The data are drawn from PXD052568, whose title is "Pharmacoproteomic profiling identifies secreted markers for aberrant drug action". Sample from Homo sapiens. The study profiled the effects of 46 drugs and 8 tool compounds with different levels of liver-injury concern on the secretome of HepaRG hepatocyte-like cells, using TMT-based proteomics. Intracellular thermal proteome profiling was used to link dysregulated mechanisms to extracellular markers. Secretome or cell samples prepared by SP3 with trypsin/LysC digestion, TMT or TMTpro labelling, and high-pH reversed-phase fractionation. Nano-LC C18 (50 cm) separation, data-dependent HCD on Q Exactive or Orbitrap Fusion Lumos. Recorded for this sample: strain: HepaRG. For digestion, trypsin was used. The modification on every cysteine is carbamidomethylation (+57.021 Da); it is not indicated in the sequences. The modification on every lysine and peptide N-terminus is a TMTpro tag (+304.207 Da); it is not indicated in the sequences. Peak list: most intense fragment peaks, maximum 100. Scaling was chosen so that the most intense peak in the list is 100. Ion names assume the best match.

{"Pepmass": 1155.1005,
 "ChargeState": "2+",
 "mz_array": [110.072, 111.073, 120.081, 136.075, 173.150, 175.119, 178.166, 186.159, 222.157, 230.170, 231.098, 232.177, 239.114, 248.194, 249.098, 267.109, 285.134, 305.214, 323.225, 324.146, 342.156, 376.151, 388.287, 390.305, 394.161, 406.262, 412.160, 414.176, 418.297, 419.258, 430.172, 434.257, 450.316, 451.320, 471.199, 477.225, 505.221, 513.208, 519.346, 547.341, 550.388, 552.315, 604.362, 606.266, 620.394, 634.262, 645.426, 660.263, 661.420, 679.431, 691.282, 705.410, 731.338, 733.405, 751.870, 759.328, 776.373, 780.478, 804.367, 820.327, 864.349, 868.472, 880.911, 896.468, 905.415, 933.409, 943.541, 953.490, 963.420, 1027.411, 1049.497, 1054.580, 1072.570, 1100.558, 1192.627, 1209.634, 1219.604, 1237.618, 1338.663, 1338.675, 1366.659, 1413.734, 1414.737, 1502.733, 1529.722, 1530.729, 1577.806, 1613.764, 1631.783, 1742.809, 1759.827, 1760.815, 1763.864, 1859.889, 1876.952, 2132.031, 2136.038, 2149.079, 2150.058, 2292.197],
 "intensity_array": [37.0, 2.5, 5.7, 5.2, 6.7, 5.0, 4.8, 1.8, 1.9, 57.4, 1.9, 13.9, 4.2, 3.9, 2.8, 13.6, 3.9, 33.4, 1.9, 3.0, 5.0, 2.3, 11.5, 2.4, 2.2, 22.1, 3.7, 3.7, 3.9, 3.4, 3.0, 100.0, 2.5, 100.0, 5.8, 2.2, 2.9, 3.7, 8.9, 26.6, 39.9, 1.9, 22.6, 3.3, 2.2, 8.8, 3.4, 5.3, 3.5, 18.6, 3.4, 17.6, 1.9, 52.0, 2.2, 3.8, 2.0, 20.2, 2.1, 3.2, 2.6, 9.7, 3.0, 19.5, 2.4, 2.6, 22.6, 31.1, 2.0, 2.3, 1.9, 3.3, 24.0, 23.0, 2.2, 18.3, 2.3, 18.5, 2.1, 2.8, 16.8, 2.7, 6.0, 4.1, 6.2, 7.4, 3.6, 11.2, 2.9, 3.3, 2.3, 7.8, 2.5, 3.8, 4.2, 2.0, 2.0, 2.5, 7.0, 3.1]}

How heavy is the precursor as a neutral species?
2308.186 Da. Working: subtract the proton mass 1.00728 from the m/z, then multiply by 2.

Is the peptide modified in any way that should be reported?
No, none to report.

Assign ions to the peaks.
  451.320 y1
  550.388 y2
  679.431 y3
  780.478 y4
  943.541 y5
  1209.634 y7
  1413.734 y9
  434.257 b1
  547.341 b2
  604.362 b3
  733.405 b4
  896.468 b5
  953.490 b6
  1100.558 b7
  1237.618 b8
  1366.659 b9
  1529.722 b10
  1759.827 b12
  661.420 y3-H2O
  1054.580 y6-H2O
  1192.627 y7-NH3
  1219.604 b8-H2O
  406.262 a1
  519.346 a2
  705.410 a4
  868.472 a5
  1072.570 a7
  1338.663 a9
  231.098 int. TE
  239.114 int. HE-CO
  249.098 int. HE-H2O
  267.109 int. HE
  285.134 int. FH
  342.156 int. GFH
  376.151 int. EYT-H2O
  394.161 int. EYT
  412.160 int. HEY-H2O
  414.176 int. FHE
  430.172 int. HEY
  471.199 int. GFHE
  505.221 int. YGFH
  110.072 Imm-H
  120.081 Imm-F
  136.075 Imm-Y
  305.214 intact tag
  111.073 Imm-H isotope
  1530.729 b10 isotope

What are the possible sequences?
ELGEYGFHEYTEVK
P(correct): 99%
Runners-up: none

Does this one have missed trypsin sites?
No, none.

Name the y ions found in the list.
y1, y2, y3, y4, y5, y7 and y9.